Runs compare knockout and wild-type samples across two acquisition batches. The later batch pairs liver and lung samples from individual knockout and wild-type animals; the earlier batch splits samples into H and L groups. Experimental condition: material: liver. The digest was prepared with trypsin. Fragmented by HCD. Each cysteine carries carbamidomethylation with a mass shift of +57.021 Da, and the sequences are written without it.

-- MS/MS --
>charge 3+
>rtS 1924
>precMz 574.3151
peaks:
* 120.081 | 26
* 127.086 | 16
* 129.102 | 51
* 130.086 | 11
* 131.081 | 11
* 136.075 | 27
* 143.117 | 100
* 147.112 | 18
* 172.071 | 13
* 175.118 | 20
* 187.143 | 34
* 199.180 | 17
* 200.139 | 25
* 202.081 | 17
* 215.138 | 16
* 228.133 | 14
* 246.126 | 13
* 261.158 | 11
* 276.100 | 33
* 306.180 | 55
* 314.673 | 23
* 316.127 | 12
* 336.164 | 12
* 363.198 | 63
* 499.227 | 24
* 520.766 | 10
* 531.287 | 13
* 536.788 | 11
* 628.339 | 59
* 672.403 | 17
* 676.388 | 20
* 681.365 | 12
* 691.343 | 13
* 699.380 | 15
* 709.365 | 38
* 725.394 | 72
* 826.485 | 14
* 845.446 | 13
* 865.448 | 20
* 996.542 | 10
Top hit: no reliable match
Neutral mass: 1719.923 Da